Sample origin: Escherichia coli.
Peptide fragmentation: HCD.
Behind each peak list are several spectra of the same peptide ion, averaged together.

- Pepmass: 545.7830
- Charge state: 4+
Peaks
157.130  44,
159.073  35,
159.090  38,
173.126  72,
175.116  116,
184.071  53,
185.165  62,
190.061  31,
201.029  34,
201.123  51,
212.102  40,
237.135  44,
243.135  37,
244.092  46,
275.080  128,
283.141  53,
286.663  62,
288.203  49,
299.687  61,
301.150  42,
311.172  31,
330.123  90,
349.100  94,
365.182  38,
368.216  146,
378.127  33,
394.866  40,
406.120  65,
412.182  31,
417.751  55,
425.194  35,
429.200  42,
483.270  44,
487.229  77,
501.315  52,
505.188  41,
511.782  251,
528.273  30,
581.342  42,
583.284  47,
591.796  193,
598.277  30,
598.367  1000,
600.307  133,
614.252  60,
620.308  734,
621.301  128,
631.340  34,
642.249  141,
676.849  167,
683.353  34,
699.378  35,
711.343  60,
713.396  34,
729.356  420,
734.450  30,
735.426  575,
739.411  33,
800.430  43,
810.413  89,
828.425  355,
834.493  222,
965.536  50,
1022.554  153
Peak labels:
- 175.116: y1 +R
- 288.203: y2 +L
- 501.315: y4 +NV
- 598.367: y5 +P
- 299.687: y5^2+
- 735.426: y6 +H
- 368.216: y6^2+
- 834.493: y7 +V
- 417.751: y7^2+
- 965.536: y8 +M
- 483.270: y8^2+
- 1022.554: y9 +G
- 511.782: y9^2+
- 591.796: y10^2+ +C(cam)
- 394.866: y10^3+
- 620.308: y11^2+ +G
- 676.849: y12^2+ +L
- 301.150: b3 +N(deam)GK
- 487.229: b4 +W
- 600.307: b5 +L
- 729.356: b6 +E
- 365.182: b6^2+
- 828.425: b7 +V
- 581.342: y5-NH3
- 283.141: b3-H2O
- 583.284: b5-NH3
- 711.343: b6-H2O
- 810.413: b7-H2O
- 800.430: a7
- 212.102: int. PN
- 237.135: int. VH
- 243.135: int. LE
- 275.080: int. GC(cam)G
- 311.172: int. PNV
- 349.100: int. C(cam)GM
- 406.120: int. GC(cam)GM
- 425.194: int. GMVH
- 528.273: int. WLEV
- 159.090: imm. W
Peptide call: N(deam)GKWLEVLGC(cam)GMVHPNVLR [secure, 99%]
Mods: deamidation on N1 and carbamidomethylation on C10; Elemental formula: C96H154N28O26S2; Calculated monoisotopic mass: 2179.1030 Da; Intensity explained: 82%; Residues whose order the peaks leave open: N1-K3, N16-V17